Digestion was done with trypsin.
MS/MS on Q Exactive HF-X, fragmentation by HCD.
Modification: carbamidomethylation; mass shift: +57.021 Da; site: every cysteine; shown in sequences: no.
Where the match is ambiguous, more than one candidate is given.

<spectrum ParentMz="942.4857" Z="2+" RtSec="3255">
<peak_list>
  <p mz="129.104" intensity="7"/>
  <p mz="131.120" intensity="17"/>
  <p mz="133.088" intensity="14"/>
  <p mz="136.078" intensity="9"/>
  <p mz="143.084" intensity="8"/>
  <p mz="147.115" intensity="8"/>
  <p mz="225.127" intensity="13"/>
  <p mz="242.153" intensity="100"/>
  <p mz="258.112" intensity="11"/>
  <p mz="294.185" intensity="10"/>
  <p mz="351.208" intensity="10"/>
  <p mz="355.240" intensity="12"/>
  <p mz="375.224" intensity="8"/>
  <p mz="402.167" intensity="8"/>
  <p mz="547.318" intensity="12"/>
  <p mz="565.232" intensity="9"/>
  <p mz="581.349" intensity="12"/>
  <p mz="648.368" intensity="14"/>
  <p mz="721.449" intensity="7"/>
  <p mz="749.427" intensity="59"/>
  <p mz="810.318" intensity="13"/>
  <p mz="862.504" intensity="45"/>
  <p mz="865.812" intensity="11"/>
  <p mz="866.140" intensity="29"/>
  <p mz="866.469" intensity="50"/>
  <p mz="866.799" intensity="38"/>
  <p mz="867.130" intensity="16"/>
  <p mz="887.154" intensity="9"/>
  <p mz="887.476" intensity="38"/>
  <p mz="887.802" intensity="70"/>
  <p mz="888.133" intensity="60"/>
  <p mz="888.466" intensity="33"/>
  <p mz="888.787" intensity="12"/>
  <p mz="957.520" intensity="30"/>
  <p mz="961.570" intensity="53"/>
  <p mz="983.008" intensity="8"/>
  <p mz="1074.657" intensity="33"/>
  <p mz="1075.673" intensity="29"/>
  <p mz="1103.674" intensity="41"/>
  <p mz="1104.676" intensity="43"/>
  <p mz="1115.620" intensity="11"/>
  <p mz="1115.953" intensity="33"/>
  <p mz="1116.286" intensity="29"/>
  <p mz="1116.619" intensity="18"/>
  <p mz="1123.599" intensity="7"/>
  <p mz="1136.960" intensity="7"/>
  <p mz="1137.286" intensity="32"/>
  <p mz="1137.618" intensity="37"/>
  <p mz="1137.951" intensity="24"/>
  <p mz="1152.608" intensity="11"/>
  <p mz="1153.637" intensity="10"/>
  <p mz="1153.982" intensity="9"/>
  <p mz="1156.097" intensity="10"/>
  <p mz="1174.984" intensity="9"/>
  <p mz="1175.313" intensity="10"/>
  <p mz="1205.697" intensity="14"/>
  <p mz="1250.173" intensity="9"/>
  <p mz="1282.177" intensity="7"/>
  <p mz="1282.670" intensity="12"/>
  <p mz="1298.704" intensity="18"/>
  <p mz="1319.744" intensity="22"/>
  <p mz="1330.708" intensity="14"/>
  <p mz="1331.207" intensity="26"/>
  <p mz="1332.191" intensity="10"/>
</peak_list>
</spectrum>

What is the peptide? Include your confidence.
AADSGYNMIVITTGTIEK
Match probability: 99%

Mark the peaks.
  129.104 y1-H2O
  136.078 immonium Y
  143.084 b2
  147.115 y1
  258.112 b3
  402.167 b5
  547.318 y5
  565.232 b6
  648.368 y6
  810.318 b8
  862.504 y8
  961.570 y9
  1074.657 y10
  1205.697 y11
  1319.744 y12

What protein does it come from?
Z1 domain-containing protein (MX635_10170, A0AAW8RBB1, Carnobacterium divergens), residues 154 to 171.

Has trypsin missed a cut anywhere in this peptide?
No site was missed.

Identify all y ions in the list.
y1, y5, y6, y8, y9, y10, y11 and y12.

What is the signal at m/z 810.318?
m/z 810.318 is labelled b8, which refers to the first 8 residues (AADSGYNM), charge 1+.